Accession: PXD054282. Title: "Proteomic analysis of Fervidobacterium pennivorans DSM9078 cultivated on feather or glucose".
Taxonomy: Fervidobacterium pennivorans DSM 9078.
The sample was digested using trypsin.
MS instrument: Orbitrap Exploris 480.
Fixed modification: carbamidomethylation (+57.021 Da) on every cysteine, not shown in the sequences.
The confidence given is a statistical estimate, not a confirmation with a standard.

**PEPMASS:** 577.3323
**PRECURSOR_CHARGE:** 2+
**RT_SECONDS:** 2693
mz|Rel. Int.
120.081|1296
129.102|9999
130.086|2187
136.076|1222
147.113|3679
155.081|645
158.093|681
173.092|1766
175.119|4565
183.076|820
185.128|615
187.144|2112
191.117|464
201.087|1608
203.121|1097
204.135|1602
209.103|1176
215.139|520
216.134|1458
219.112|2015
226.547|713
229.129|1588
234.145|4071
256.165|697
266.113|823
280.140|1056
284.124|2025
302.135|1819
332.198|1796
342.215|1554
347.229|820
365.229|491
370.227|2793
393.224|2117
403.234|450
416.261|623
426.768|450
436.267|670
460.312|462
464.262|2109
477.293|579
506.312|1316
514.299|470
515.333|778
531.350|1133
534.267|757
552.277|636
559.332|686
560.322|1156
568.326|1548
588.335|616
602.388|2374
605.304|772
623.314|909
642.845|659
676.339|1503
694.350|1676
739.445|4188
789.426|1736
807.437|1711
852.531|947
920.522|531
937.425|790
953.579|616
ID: EATIHAALLSK (0.99)
Modifications: none | Elemental formula: C51H88N14O16 | Calculated mass: 1152.6503 Da | Matched intensity: 67% | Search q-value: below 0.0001 | Protein match: Phosphotransacetylase (Ferpe_0345, H9UAE3) | Residues: 185-195 | Protein's organism: Fervidobacterium pennivorans | Cleavage: one end was not made by the enzyme
Interpreted peaks: y1-H2O (129.102) | y1-NH3 (130.086) | y1 (147.113) | a2 (173.092) | b2-H2O (183.076) | int. AL (185.128) | int. TI-CO (187.144) | b2 (201.087) | int. HA (209.103) | int. TI (215.139) | y2-H2O (216.134) | y2 (234.145) | int. AAL (256.165) | int. HAA (280.140) | b3-H2O (284.124) | b3 (302.135) | y3 (347.229) | y7(2+) (370.227) | int. IHAA (393.224) | y8(2+) (426.768) | y4 (460.312) | y9(2+) (477.293) | y5 (531.350) | b5-H2O (534.267) | b5 (552.277) | parent-H2O(2+) (568.326) | y6 (602.388) | b6-H2O (605.304) | b6 (623.314) | b7-H2O (676.339) | b7 (694.350) | y7 (739.445) | b8-H2O (789.426) | b8 (807.437) | y8 (852.531) | b9 (920.522) | y9 (953.579)